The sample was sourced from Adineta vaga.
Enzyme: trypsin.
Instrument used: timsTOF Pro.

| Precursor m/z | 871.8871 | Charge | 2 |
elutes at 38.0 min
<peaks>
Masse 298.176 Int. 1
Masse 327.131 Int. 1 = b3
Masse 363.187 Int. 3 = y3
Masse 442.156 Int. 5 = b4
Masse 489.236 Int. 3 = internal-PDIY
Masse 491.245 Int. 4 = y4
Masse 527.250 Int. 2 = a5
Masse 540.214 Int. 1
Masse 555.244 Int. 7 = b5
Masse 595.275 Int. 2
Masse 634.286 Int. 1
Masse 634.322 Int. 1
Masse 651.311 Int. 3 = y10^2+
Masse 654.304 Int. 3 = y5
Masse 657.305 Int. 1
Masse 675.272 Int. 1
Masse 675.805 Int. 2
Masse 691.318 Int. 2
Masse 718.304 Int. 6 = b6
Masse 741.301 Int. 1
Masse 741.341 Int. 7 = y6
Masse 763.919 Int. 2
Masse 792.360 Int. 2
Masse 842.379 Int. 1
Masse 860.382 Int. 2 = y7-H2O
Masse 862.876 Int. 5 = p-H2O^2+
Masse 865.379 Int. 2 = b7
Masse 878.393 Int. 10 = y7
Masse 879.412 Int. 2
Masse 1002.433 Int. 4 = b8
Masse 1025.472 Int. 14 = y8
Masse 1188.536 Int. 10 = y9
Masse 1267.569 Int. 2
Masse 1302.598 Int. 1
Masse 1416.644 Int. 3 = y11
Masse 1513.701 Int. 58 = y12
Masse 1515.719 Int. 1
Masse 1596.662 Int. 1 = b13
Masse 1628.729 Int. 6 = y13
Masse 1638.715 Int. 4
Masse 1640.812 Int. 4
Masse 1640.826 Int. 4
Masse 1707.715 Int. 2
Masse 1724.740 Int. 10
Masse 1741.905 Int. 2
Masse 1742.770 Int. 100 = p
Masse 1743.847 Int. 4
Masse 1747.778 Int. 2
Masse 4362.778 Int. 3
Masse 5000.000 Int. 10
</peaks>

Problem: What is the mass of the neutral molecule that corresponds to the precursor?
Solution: 1741.760 Da; that is (m/z − 1.00728) times 2.

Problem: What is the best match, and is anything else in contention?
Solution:
#1 NDPDIYFHSYQSEK, probability 0.99

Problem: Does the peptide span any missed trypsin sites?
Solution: No, none.

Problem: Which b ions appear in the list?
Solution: b3, b4, b5, b6, b7, b8 and b13.

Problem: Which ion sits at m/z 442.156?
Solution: m/z 442.156 = b4; the first 4 residues (NDPD), charge 1+.

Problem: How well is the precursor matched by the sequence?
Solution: The expected m/z is 871.8865, making the error +0.7 ppm.